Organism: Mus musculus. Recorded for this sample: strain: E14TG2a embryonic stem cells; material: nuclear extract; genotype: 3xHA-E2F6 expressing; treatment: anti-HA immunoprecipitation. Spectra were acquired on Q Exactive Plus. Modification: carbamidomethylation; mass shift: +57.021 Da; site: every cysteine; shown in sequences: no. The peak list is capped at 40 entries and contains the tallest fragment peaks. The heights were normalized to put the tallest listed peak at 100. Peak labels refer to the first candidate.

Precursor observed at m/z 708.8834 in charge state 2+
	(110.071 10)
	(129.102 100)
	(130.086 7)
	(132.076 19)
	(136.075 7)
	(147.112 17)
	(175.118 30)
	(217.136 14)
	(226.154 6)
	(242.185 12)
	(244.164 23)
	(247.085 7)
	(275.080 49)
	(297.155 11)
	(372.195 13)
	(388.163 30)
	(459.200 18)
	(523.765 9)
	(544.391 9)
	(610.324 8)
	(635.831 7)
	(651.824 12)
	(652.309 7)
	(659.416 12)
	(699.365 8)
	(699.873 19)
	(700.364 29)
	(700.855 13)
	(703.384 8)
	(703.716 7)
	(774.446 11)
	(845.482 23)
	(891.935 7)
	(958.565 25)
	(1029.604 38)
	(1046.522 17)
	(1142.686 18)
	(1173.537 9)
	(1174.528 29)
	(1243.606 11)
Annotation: 147.11 is y1, 544.39 is y4, 659.42 is y5, 774.45 is y6, 845.48 is y7, 958.57 is y8, 1029.60 is y9, 1142.69 is y10, 275.08 is b2, 388.16 is b3, 459.20 is b4, 635.83 is b11^2, 129.10 is y1-18, 130.09 is y1-17, 242.19 is y2-18, 247.09 is a2, 699.87 is precursor-18^2, 700.36 is precursor-17^2, 700.86 is precursor-17^2 isotope
Rank 1: NCLALADDRKLK, probability 0.99
Calculated monoisotopic mass: 1415.7555 Da
Precursor error: -2.3 ppm
Observed mass: 1415.752 Da
Residues whose order the peaks leave open: N1-C2, R9-L11